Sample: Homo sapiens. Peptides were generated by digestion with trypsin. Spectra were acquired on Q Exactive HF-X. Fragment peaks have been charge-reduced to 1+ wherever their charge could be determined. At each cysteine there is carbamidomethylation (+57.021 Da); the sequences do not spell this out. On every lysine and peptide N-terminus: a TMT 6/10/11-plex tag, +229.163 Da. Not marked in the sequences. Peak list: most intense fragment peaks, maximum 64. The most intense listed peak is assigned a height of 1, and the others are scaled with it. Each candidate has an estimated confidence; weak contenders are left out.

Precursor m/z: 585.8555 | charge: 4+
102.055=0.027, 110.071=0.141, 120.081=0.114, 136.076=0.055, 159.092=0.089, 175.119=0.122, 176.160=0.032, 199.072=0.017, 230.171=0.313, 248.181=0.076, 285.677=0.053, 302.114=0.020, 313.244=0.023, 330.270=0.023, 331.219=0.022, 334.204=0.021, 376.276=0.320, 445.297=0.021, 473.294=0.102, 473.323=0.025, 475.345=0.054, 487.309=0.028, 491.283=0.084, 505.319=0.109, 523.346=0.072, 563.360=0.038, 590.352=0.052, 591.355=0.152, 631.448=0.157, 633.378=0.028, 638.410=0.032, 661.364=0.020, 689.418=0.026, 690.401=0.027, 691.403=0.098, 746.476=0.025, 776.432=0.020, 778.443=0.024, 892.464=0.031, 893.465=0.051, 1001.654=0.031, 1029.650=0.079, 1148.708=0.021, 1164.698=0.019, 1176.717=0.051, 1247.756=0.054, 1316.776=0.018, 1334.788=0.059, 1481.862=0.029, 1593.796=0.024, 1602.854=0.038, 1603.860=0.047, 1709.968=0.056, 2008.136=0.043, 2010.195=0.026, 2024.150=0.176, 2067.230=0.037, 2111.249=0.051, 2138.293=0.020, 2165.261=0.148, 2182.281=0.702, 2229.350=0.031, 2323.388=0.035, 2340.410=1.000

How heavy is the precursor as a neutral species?
First m/z − 1.00728, then × 4: 2339.393 Da.

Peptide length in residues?
14 residues.

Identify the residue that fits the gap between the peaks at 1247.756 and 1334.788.
They sit 87.032 apart, and that matches serine (S) (residue mass 87.032).

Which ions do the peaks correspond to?
y(1) +R at 175.119 | y(3) +KV at 631.448 | y(4) +D at 746.476 | y(8) at 1164.698 | y(13) at 2010.195 | b(1) +T at 331.219 | b(5) at 1029.650 | b(6) +F at 1176.717 | b(7) +A at 1247.756 | b(8) +S at 1334.788 | b(9) +F at 1481.862 | b(11) +ID at 1709.968 | b(12) +K at 2067.230 | b(8)-H2O at 1316.776 | a(5) at 1001.654 | p at 2340.410 | imm F at 120.081 | cleaved tag at 230.171

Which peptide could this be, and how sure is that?
* TLNNKFASFIDKVR (very strong)

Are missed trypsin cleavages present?
Count: 2. Location: after K5 and K12.